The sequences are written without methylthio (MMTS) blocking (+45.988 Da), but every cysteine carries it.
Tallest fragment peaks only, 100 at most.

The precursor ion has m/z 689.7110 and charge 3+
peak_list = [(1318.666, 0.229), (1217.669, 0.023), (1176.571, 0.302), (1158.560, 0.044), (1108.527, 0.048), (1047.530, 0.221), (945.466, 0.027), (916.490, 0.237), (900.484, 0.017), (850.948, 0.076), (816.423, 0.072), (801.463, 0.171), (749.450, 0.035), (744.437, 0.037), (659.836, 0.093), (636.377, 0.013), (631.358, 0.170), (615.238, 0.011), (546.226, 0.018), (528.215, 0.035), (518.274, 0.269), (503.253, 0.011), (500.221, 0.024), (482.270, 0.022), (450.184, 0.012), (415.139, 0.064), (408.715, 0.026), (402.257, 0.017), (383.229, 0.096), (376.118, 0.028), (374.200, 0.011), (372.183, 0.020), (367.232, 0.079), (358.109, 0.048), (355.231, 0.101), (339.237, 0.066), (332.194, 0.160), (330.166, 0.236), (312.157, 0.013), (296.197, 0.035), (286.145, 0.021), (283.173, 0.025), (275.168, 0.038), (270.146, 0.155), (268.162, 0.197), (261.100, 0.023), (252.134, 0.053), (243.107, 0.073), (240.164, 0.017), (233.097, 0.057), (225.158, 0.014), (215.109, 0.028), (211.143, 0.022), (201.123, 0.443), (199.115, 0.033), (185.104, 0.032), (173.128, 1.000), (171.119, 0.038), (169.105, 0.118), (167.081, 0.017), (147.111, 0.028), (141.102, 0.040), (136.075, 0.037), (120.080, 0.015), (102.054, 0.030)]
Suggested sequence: APVVPTAIPIYEPLRPGCK
Certainty: 0.99
Error: +2.7 ppm
Explained intensity: 19%
Backbone bonds with an ion: 9 of 18
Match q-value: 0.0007
Protein match: Galectin (HPBE_LOCUS11953, A0A183FUQ2)
Position in protein: 6-24
Termini: one end was not made by the enzyme
Labelled peaks: 102.054 = imm. E; 136.075 = imm. Y; 141.102 = a2; 147.111 = y1; 268.162 = b3; 339.237 = a4; 367.232 = b4; 408.715 = y7(2+); 450.184 = y4; 636.377 = b7; 659.836 = y11(2+); 749.450 = b8; 816.423 = y7; 850.948 = y15(2+); 900.484 = y16(2+); 945.466 = y8; 1108.527 = y9; 1318.666 = y11

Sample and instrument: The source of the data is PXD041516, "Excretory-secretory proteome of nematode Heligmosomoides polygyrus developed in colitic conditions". Material from Heligmosomoides polygyrus bakeri was analysed. The study compares the excretory-secretory proteins of Heligmosomoides polygyrus bakeri fourth-stage larvae, males and females, that developed in mice with dextran sulphate sodium-induced colitis or in untreated control mice. Larvae were collected six days after infection, cultured by sex, and their secreted proteins identified by LC-MS/MS. Experimental condition: material: excretory-secretory products; time: L4 stage (6 days post infection). The proteins had been digested by trypsin. MS used: LTQ Orbitrap Elite.